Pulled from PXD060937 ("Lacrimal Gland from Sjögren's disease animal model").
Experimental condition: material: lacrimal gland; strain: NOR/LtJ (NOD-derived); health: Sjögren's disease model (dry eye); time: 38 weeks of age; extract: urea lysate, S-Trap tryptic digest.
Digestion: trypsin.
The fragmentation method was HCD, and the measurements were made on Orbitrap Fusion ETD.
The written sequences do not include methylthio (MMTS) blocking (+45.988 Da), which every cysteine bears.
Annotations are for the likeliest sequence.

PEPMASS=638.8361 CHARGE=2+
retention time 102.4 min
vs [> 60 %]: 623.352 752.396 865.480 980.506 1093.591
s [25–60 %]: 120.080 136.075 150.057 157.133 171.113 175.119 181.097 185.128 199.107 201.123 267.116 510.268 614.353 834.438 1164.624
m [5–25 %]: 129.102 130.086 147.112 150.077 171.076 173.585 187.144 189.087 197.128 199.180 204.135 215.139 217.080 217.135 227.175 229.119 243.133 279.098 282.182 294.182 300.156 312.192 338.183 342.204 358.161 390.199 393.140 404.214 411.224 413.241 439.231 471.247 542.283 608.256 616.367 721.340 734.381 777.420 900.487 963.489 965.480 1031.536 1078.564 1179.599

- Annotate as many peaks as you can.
  147.11 = y1, 204.14 = y2, 404.21 = y4, 614.35 = y6, 777.42 = y7, 834.44 = y8, 965.48 = y9, 1078.56 = y10, 1179.60 = y11, 199.11 = b2, 312.19 = b3, 129.10 = y1-18, 130.09 = y1-17, 181.10 = b2-18, 294.18 = b3-18, 171.11 = a2, 282.18 = int PLA, 411.22 = int PLAE, 136.08 = immonium Y

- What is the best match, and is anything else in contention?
  PTLMGYPLAEGK - 0.99

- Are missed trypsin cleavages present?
  No.

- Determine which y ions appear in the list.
  y1, y2, y4, y6, y7, y8, y9, y10 and y11.

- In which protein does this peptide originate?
  Carboxylesterase 1D (Ces1d, Q8VCT4), residues 359 to 370.

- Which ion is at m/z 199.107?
  The signal at m/z 199.107 corresponds to b2, namely the first 2 residues (PT), charge 1+.